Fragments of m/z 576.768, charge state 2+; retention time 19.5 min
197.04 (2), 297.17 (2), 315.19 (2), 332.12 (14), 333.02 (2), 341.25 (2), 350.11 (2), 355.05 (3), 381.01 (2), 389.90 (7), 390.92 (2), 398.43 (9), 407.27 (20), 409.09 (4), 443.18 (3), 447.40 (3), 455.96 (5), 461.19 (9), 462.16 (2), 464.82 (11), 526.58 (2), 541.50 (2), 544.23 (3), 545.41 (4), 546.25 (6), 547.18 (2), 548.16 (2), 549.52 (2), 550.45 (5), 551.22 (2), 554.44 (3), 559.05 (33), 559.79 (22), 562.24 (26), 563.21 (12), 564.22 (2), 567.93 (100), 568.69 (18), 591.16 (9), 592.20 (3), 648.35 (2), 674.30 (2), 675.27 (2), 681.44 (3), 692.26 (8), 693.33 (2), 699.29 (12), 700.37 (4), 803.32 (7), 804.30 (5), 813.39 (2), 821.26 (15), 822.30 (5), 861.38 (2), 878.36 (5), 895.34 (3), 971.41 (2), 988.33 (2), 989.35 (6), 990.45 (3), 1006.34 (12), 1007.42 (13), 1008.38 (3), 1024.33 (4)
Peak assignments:
y3 +GQK: 332.12
y4 +E: 461.19
y5 +T: 562.24
y6 +H: 699.29
y6(2+): 350.11
y7 +N: 813.39
y7(2+): 407.27
y8(2+) +D: 464.82
b5: 591.16
b6 +T: 692.26
b7 +E: 821.26
b8 +G: 878.36
b9 +Q: 1006.34
y4-18: 443.18
y5-18: 544.23
y7-18(2+): 398.43
y9-17: 1024.33
b6-17: 675.27
b7-18: 803.32
b9-18: 988.33
b9-17: 989.35
a2: 197.04
precursor-18(2+): 567.93
y4 isotope: 462.16
y5 isotope: 563.21
b5 isotope: 592.20
b6 isotope: 693.33
y6 isotope: 700.37
b7 isotope: 822.30
b9-17 isotope: 990.45
Call: (pyro)-QIDNHTEGQK - 99%
Mods: cyclisation to pyroglutamate on the N-terminus
Molecular formula: C47H73N15O19
Calculated monoisotopic mass: 1151.5207 Da
Matched intensity: 65%
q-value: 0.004
Precursor neutral mass: 1151.521 Da

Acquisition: Digested with trypsin. Note that the data were acquired on LTQ Orbitrap Velos with CID fragmentation. Fragments were measured at unit resolution, so match them within 0.5 m/z.